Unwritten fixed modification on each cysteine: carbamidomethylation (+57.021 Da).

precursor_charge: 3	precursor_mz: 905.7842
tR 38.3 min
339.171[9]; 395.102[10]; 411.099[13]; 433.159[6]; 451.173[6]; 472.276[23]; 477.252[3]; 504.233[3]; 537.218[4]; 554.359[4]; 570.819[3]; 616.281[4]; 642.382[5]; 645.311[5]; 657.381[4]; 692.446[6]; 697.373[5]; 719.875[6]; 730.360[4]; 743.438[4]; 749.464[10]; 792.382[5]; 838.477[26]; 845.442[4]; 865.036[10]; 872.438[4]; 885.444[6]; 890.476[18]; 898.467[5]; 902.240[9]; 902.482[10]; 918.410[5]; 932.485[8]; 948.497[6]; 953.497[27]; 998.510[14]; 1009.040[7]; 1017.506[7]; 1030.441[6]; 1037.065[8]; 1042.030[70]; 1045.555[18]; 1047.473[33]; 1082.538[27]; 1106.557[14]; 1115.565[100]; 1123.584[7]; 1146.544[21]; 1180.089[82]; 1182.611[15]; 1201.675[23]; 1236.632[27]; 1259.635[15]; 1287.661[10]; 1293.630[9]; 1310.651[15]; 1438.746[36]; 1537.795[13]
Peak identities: {"838.477": "y7", "953.497": "y8 +N[+0.9840]", "477.252": "y8^2", "1082.538": "y9 +E", "1310.651": "y11 +EV", "1438.746": "y12 +K", "719.875": "y12^2", "890.476": "y15^2 +ELV", "998.510": "y17^2 +TD", "1042.030": "y18^2 +S", "1115.565": "y19^2 +F", "1180.089": "y20^2 +E", "1236.632": "y21^2 +L", "1106.557": "y19-18^2", "339.171": "b3-18", "433.159": "internal STDE"}
Best hit: ENLEFSTDELVKEVEN[+0.9840]SISEFKK (almost certain, 98%)
Elemental formula: C119H187N27O45
Mass error: +4.9 ppm
Backbone bonds with an ion: 11 of 22
Measured neutral mass: 2714.331 Da
Residues whose order the peaks leave open: E1-N2, T7-D8, E9-V11, E13-V14, S17-K23

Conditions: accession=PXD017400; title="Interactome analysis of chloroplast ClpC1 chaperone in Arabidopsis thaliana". The material is from Arabidopsis thaliana. Sample details: material: rosette leaf, StrepTactin affinity eluate. Peptides were produced with trypsin as the protease. Instrument used: Q Exactive.